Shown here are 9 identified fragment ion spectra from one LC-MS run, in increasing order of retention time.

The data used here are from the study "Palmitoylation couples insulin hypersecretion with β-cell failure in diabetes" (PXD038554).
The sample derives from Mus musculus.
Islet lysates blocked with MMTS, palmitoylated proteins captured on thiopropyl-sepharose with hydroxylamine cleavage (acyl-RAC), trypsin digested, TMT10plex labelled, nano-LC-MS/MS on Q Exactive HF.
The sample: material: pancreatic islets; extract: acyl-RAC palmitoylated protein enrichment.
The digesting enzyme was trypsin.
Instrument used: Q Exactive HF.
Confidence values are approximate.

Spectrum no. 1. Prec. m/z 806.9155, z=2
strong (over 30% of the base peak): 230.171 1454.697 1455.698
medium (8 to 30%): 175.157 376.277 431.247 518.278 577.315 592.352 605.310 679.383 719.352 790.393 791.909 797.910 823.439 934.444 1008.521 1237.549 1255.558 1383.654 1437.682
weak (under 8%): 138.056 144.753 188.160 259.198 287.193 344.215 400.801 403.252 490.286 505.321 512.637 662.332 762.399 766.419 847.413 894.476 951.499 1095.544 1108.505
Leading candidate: [+229.1629]-GGSSSGGAGSSSEK[+229.1629] (firm)
Theoretical neutral mass: 1611.8106 Da
Fragment annotation: 230.171 [tag ion], 376.277 [y1], 797.910 [parent-H2O++], 1008.521 [y9], 605.310 [b5], 431.247 [b3], 823.439 [y6], 719.352 [b7], 934.444 [b10], 1237.549 [b13], 577.315 [a5], 679.383 [y4], 592.352 [y3], 790.393 [b8], 518.278 [b4], 287.193 [b1], 662.332 [b6], 762.399 [a8], 505.321 [y2], 403.252 [a3], 847.413 [b9], 766.419 [y5], 951.499 [y8], 1095.544 [y10], 894.476 [y7], 1108.505 [b12], 259.198 [a1], 344.215 [b2], 490.286 [a4]

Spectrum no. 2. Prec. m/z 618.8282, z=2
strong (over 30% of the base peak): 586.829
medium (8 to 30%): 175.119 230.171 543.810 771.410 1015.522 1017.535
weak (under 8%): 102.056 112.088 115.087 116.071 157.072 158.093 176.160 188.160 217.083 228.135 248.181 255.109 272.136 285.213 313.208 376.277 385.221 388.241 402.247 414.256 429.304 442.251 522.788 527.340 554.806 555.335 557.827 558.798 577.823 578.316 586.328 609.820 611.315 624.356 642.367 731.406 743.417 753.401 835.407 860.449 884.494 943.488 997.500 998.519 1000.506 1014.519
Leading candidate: [+229.1629]-M[+15.9949]EISELNR (firm)
Theoretical neutral mass: 1235.6383 Da
Fragment annotation: 586.829 [parent-CH4SO++], 175.119 [y1], 230.171 [tag ion], 771.410 [b5-CH4SO], 402.247 [y3], 442.251 [b2-CH4SO], 731.406 [y6], 272.136 [y2-NH3], 555.335 [b3-CH4SO], 158.093 [y1-NH3], 860.449 [y7], 884.494 [b6-CH4SO], 642.367 [b4-CH4SO], 112.088 [imm(R-NH3)], 102.056 [imm(E)], 835.407 [b5], 609.820 [parent-H2O++], 385.221 [y3-NH3]

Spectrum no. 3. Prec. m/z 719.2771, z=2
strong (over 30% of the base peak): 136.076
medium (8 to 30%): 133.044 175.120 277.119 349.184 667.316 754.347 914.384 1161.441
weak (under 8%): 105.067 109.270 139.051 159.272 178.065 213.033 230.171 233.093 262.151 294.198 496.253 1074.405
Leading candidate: [+42.0106]-AYSC[+57.0215]C[+57.0215]SGNFSSR (good)
Theoretical neutral mass: 1436.5449 Da
Fragment annotation: 136.076 [imm(Y)], 914.384 [y8], 754.347 [y7], 133.044 [imm(C(cam))], 277.119 [b2], 175.120 [y1], 667.316 [y6], 1161.441 [y10], 349.184 [y3], 496.253 [y4], 1074.405 [y9], 262.151 [y2]

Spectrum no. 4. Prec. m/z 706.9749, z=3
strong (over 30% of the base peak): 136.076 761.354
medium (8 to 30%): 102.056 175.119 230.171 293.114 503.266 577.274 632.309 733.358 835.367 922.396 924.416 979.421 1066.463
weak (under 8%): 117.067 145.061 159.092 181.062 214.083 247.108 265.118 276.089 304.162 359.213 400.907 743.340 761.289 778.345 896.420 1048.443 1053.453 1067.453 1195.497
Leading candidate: [+229.1629]-ESGEEYESGSGSNSWER (firm)
Theoretical neutral mass: 2117.8977 Da
Fragment annotation: 136.076 [imm(Y)], 761.354 [b5], 632.309 [b4], 102.056 [imm(E)], 175.119 [y1], 924.416 [b6], 1066.463 [y10], 230.171 [tag ion], 979.421 [y9], 577.274 [y4], 733.358 [a5], 922.396 [y8], 835.367 [y7], 293.114 [internal EY], 503.266 [b3], 1048.443 [y10-H2O], 1053.453 [b7], 896.420 [a6], 359.213 [b1], 1195.497 [y11], 778.345 [y6], 145.061 [internal SG], 743.340 [b5-H2O], 159.092 [imm(W)], 304.162 [y2], 117.067 [internal SG-CO], 265.118 [internal EY-CO]

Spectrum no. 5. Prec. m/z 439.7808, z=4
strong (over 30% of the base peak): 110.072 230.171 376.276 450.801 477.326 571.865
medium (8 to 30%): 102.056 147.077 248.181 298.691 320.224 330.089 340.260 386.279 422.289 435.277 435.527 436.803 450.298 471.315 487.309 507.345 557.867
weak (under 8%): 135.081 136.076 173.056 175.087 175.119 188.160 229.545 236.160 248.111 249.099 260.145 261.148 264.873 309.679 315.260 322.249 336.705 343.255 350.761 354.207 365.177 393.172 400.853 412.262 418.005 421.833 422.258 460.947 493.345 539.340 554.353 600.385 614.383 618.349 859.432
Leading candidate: [+229.1629]-LK[+229.1629]AEIEHTK[+229.1629] (firm)
Theoretical neutral mass: 1755.0863 Da
Fragment annotation: 110.072 [imm(H)], 450.801 [b4++], 230.171 [tag ion], 477.326 [y2], 376.276 [y1], 571.865 [b6++], 102.056 [imm(E)], 298.691 [y3-H2O++], 435.277 [parent-H2O++++], 386.279 [b3++], 435.527 [parent-NH3++++], 507.345 [b5++], 614.383 [y3], 350.761 [b2++], 343.255 [b1], 315.260 [a1], 460.947 [b8+++]

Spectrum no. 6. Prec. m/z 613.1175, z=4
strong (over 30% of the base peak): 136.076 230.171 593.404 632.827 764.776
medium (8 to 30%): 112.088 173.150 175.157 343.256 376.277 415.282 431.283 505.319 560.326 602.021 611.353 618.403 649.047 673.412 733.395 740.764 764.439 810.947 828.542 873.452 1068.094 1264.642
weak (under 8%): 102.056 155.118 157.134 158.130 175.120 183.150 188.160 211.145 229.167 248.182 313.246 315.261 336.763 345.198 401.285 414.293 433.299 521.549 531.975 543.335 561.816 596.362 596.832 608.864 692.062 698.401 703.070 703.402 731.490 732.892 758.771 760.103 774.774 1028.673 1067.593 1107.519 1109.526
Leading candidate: [+229.1629]-LK[+229.1629]EC[+57.0215]C[+57.0215]DK[+229.1629]PLLEK[+229.1629] (firm)
Theoretical neutral mass: 2448.4256 Da
Fragment annotation: 230.171 [tag ion], 593.404 [y6++], 632.827 [b6++], 828.542 [y5], 505.319 [y2], 376.277 [y1], 618.403 [y3], 343.256 [b1], 1264.642 [b6], 415.282 [b3++], 649.047 [b10+++], 810.947 [y9++], 611.353 [b9+++], 731.490 [y4], 703.402 [y11+++ isotope], 315.261 [a1], 692.062 [b11+++], 102.056 [imm(E)], 703.070 [y11+++], 608.864 [parent-NH3++++]

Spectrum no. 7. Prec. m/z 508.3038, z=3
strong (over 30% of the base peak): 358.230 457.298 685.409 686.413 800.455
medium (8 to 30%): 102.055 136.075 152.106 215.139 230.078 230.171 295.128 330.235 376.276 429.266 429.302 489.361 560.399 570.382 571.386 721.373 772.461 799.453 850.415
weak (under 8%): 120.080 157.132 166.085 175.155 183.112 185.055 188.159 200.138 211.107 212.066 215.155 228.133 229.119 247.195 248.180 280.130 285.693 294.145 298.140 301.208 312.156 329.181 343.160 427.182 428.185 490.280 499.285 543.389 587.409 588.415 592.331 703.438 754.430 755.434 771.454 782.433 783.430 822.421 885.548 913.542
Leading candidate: [+229.1629]-AQYEEIALK[+229.1629] (good)
Theoretical neutral mass: 1521.8808 Da
Fragment annotation: 230.171 [tag ion], 376.276 [y1], 850.415 [b5], 560.399 [y3], 489.361 [y2], 136.075 [imm(Y)], 721.373 [b4], 429.266 [b2], 102.055 [imm(E)], 592.331 [b3], 301.208 [b1], 822.421 [a5]

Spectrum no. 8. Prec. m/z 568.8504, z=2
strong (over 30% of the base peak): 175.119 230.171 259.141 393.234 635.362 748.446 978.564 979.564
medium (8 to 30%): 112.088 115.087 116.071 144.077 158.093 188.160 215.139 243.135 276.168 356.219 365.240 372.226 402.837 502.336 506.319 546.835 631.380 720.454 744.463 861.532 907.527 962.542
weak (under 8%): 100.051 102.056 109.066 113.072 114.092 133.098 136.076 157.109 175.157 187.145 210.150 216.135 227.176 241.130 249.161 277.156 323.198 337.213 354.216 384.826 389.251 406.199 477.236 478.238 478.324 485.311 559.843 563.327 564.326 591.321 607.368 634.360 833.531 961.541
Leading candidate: [+229.1629]-YIELLTR (firm)
Theoretical neutral mass: 1135.6804 Da
Fragment annotation: 635.362 [b3], 175.119 [y1], 230.171 [tag ion], 748.446 [b4], 393.234 [b1], 259.141 [y2-NH3], 506.319 [b2], 158.093 [y1-NH3], 502.336 [y4], 744.463 [y6], 861.532 [b5], 365.240 [a1], 243.135 [internal IE], 112.088 [imm(R-NH3)], 631.380 [y5], 356.219 [internal IEL], 720.454 [a4], 215.139 [internal LT], 372.226 [y3-NH3], 276.168 [y2], 607.368 [a3], 102.056 [imm(E)], 136.076 [imm(Y)], 227.176 [internal LL], 559.843 [parent-H2O++], 389.251 [y3], 485.311 [y4-NH3], 478.324 [a2], 187.145 [internal LT-CO], 157.109 [y1-H2O], 833.531 [a5]

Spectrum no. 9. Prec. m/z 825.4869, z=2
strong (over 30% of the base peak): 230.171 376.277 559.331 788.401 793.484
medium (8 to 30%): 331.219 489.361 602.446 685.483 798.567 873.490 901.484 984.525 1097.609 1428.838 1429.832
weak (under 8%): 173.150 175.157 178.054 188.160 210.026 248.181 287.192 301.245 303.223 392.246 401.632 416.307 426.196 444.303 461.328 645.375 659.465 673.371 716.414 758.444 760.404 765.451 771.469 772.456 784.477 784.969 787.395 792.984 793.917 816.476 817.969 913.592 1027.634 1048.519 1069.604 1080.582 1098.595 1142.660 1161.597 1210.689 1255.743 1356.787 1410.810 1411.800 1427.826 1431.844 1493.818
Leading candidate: [+229.1629]-TLDNDIM[+15.9949]LIK[+229.1629] (firm)
Theoretical neutral mass: 1648.9475 Da
Fragment annotation: 793.484 [parent-CH4SO++], 230.171 [tag ion], 788.401 [b5], 376.277 [y1], 559.331 [b3], 685.483 [y4-CH4SO], 331.219 [b1], 489.361 [y2], 873.490 [a6], 901.484 [b6], 984.525 [b7-CH4SO], 798.567 [y5-CH4SO], 1097.609 [b8-CH4SO], 602.446 [y3], 1027.634 [y7-CH4SO], 444.303 [b2], 303.223 [a1], 1210.689 [b9-CH4SO], 1142.660 [y8-CH4SO], 673.371 [b4], 1255.743 [y9-CH4SO], 913.592 [y6-CH4SO], 1048.519 [b7], 760.404 [a5], 816.476 [parent-H2O++], 1161.597 [b8], 416.307 [a2], 645.375 [a4]